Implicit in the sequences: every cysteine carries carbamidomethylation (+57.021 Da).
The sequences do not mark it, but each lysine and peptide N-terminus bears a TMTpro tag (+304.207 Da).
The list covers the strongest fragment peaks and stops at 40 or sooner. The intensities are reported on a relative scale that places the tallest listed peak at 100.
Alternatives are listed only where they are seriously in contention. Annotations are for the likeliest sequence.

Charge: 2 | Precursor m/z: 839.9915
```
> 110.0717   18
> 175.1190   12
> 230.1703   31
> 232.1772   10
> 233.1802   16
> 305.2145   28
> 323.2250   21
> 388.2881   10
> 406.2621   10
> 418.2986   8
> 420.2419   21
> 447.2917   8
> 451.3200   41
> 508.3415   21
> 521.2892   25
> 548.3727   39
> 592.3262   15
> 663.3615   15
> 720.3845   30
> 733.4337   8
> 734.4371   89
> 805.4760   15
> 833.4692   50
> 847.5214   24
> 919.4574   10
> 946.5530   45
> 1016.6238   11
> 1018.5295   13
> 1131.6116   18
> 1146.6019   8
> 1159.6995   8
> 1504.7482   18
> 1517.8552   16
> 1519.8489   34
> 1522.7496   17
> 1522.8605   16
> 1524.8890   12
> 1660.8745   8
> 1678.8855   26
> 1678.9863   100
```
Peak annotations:
451.3200	y1
548.3727	y2
420.2419	b1
919.4574	b5
1018.5295	b6
1131.6116	b7
1678.9863	precursor
110.0717	imm H
305.2145	tag ion
Proposed peptide: N[Deamidated]FTHNVLPK
How sure: 95%
Not ruled out: none in contention
Chemical formula: C65[13C]14H125N15[15N]4O20; Calculated monoisotopic mass: 1677.9699 Da; Mass error: -0.9 ppm; Explained intensity: 31%; Bonds covered: 5 of 8; Protein: 1,4-alpha-glucan-branching enzyme-like isoform X1 (LOC103052779, A0A9F2R7C5); Position in protein: 201-209; Taxon: Python bivittatus; Order not fixed by the main ion series: F2-N5

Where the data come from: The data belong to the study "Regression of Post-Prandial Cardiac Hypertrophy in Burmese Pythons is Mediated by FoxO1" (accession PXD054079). The sample material stems from Python bivittatus. Sample details: material: heart ventricle tissue; mixed: pooled feeding timepoints (TMT multiplex). The digest was prepared with trypsin. The instrument in this experiment was Q Exactive HF-X. Note that fragments of known charge are reported as if singly charged.